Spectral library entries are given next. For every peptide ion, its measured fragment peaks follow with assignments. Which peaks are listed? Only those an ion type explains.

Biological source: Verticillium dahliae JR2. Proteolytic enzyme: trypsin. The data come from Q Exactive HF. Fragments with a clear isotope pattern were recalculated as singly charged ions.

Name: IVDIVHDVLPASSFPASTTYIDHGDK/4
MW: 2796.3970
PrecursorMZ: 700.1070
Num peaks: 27
213.161 131 b2
238.118 91 int. PAS-H2O
253.094 66 int. HD
256.129 199 int. PAS
319.162 132 y3
328.186 102 b3
343.161 64 int. PASS
352.161 114 int. VHD
438.206 27 y4-H2O
441.272 52 b4
456.221 259 y4
465.243 123 int. DIVH
490.229 120 int. PASSF
571.248 130 y5
677.397 66 b6
684.330 135 y6
792.426 580 b7
847.394 281 y7
863.495 75 a8
891.495 648 b8
897.419 28 y17^2
948.438 220 y8
1004.581 443 b9
1049.482 174 y9
1136.522 339 y10
1207.552 193 y11
1304.613 999 y12
Probability correct: 0.99

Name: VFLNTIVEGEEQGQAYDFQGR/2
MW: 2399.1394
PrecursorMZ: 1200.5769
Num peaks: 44
175.119 40 y1
198.087 34 int. NT-H2O
216.098 55 int. NT
219.149 115 a2
228.134 40 int. LN
232.141 94 y2
247.144 196 b2
261.160 42 int. FL
311.172 133 int. LNT-H2O
329.182 148 int. LNT
360.194 38 y3
360.230 44 b3
375.203 64 int. FLN
428.248 48 int. NTIV
476.249 48 int. FLNT
507.268 367 y4
557.307 133 b5-H2O
558.299 44 b5-NH3
575.318 106 b5
622.295 150 y5
670.391 102 b6-H2O
671.383 84 b6-NH3
688.405 66 b6
769.458 37 b7-H2O
770.445 53 b7-NH3
785.358 165 y6
856.395 245 y7
899.488 19 b8-NH3
984.448 38 y8
1041.472 294 y9
1152.503 56 y10-NH3
1169.532 135 y10
1298.578 161 y11
1427.618 87 y12
1466.606 76 y13-H2O
1484.637 839 y13
1595.675 91 y14-H2O
1596.652 102 y14-NH3
1613.679 726 y14
1694.713 80 y15-H2O
1712.746 999 y15
1825.847 183 y16
1926.890 97 y17
2040.898 67 y18
Probability correct: 0.99